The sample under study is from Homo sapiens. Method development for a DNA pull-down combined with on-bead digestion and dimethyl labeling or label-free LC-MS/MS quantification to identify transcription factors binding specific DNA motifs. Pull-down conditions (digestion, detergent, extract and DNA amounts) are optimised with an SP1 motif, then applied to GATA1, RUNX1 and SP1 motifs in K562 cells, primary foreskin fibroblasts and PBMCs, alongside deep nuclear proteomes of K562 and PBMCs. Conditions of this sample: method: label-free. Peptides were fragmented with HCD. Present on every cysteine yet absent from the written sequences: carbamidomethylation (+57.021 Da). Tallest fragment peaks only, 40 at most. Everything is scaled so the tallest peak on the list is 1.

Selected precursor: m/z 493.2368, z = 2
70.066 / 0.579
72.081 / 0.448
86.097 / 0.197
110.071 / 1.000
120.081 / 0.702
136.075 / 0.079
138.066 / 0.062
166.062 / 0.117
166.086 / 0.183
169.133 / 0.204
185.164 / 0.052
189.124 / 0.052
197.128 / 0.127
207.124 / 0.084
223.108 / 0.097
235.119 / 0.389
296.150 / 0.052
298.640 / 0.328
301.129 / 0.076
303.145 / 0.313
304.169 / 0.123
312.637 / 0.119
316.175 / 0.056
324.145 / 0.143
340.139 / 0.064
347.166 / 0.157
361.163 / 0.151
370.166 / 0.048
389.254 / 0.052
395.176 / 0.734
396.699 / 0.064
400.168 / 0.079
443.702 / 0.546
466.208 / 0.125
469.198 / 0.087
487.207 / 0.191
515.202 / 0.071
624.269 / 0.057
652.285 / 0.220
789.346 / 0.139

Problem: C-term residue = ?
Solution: Phenylalanine, symbol F.

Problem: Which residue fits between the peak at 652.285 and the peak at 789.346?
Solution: Observed 137.061, residue mass 137.059, matched to histidine (H).

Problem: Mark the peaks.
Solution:
Imm-H	110.071
y5²⁺	395.176
Imm-F	120.081
Imm-P	70.066
y6²⁺	443.702
Imm-V	72.081
int PH	235.119
y2	303.145
y4	652.285
a2	169.133
int HWY	487.207
y1	166.086
int HW	324.145
y5	789.346
b2	197.128
y3	466.208
int PH-CO	207.124
Imm-Y	136.075
int YH	301.129
int HWYH	624.269
b3-H2O	316.175
int HW-CO	296.150

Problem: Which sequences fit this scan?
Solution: VPHWYHF
Conf.: confident

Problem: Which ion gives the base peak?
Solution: m/z 110.071 represents Imm-H, namely the immonium ion of histidine.